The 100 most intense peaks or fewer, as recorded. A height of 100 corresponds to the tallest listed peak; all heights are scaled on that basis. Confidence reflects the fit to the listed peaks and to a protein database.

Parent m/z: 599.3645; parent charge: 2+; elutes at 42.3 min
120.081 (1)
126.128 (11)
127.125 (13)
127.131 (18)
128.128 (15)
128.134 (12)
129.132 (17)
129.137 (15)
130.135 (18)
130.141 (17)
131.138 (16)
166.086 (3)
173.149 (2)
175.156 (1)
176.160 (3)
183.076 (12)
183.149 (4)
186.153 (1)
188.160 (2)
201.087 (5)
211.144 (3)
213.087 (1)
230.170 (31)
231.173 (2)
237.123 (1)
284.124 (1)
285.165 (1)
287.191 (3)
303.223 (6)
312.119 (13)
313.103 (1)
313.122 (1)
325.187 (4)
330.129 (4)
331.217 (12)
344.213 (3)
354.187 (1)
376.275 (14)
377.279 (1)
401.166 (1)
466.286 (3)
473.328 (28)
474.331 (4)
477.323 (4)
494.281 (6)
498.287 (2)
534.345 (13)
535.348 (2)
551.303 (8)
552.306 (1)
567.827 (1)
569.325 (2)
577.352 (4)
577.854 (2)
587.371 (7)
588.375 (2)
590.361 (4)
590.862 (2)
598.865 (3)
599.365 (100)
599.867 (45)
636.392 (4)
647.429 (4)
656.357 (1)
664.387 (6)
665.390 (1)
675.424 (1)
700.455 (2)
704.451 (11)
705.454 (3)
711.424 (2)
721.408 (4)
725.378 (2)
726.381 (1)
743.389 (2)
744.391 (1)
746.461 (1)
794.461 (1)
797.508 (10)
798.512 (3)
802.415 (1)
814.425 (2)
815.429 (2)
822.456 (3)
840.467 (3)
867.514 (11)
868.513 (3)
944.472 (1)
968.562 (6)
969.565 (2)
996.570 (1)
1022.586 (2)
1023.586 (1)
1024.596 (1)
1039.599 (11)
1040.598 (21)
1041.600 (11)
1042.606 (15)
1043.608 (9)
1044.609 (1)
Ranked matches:
1. [+229.1629]-TYGLGTK[+229.1629] [99%]
Elemental formula: C49[13C]8H94N10[15N]2O15
Calculated mass: 1196.7171 Da
Explained intensity: 65%
Cleavages seen: 6 of 6
Observed mass: 1196.714 Da
Stretches of unproven order: none
What each peak is:
599.365,precursor++
599.867,precursor++ isotope
230.170,intact tag
130.135,reporter
127.131,reporter
129.132,reporter
130.141,reporter
131.138,reporter
129.137,reporter
128.128,reporter
376.275,y1
534.345,y3
127.125,reporter
128.134,reporter
331.217,b1
867.514,y6
126.128,reporter
704.451,y5
551.303,b3
664.387,b4
303.223,a1
494.281,b2
636.392,a4
721.408,b5
477.323,y2
590.361,precursor-H2O++
647.429,y4
868.513,y6 isotope
466.286,a2
344.213,y5-NH3++
705.454,y5 isotope
822.456,b6
535.348,y3 isotope
590.862,precursor-H2O++ isotope
231.173,intact tag isotope
552.306,b3 isotope
665.390,b4 isotope
794.461,a6
377.279,y1 isotope

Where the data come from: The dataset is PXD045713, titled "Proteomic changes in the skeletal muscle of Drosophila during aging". The sample material stems from Drosophila melanogaster. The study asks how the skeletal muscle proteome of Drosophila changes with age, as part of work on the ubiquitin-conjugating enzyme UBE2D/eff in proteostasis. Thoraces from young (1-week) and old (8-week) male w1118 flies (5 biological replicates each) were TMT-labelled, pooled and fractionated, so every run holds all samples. Protease: trypsin. Data were collected with HCD fragmentation on Orbitrap Fusion.